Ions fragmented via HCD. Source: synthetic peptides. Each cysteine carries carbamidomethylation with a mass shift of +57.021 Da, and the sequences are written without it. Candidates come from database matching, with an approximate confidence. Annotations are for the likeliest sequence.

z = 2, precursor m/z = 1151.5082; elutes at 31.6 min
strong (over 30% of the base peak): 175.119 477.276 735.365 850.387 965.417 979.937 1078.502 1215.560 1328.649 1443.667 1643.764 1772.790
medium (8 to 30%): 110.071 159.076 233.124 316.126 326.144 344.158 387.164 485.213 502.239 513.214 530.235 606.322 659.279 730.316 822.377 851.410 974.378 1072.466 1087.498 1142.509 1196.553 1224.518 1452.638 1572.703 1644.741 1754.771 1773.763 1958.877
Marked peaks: 175.119: y1, 477.276: y4, 606.322: y5, 735.365: y6, 850.387: y7, 965.417: y8, 1078.502: y9, 1215.560: y10, 1328.649: y11, 1443.667: y12, 1572.703: y13, 1643.764: y14, 822.377: y14^2, 1772.790: y15, 1958.877: y16, 979.937: y16^2, 1072.466: y18^2, 159.076: b2, 344.158: b4, 530.235: b5, 659.279: b6, 730.316: b7, 974.378: b9, 1224.518: b11, 1452.638: b13, 1754.771: y15-H2O, 326.144: b4-H2O, 513.214: b5-NH3, 502.239: a5, 1142.509: precursor-H2O^2, 316.126: internal-WE, 387.164: internal-WEA, 110.071: imm. H
Candidate: ASGQWEAEDLHLDDEESSKR
Reliability: 90%
Modified residues: none; Chemical formula: C95H144N28O39; Monoisotopic mass: 2301.0145 Da; Precursor error: -5.5 ppm; Matched intensity: 91%; Backbone bonds with an ion: 15 of 19; Observed mass: 2301.002 Da; Order not fixed by the main ion series: A1-S2, G3-Q4, S17-K19